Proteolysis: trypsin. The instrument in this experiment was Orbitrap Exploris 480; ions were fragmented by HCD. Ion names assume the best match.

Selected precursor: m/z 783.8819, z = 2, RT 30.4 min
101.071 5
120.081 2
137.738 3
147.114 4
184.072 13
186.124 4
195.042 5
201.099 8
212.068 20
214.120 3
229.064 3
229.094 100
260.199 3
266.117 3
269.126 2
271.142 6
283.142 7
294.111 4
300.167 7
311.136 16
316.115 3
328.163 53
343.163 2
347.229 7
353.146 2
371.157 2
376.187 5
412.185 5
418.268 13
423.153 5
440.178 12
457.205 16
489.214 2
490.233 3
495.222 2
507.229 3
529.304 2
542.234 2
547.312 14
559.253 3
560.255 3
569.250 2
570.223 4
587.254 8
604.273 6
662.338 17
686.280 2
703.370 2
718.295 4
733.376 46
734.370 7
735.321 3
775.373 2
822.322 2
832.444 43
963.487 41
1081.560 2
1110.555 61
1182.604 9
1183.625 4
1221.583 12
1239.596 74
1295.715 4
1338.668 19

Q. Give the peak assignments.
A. 147.114 (y1 +K) | 260.199 (y2 +L) | 347.229 (y3 +S) | 418.268 (y4 +A) | 547.312 (y5 +E) | 662.338 (y6 +D) | 733.376 (y7 +A) | 832.444 (y8 +V) | 963.487 (y9 +M) | 1110.555 (y10 +F) | 1239.596 (y11 +E) | 1338.668 (y12 +V) | 229.094 (b2 +NN) | 328.163 (b3 +V) | 457.205 (b4 +E) | 604.273 (b5 +F) | 735.321 (b6 +M) | 529.304 (y5-H2O) | 1221.583 (y11-H2O) | 212.068 (b2-NH3) | 311.136 (b3-NH3) | 440.178 (b4-NH3) | 587.254 (b5-NH3) | 718.295 (b6-NH3) | 201.099 (a2) | 300.167 (a3) | 775.373 (precursor-NH3(2+)) | 186.124 (int(NV-CO)) | 214.120 (int(NV)) | 316.115 (int(ADE)) | 343.163 (int(NVE)) | 376.187 (int(VEF)) | 490.233 (int(NVEF)) | 507.229 (int(VEFM)) | 120.081 (imm. F)

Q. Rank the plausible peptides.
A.
  NNVEFMVADEASLK | 0.99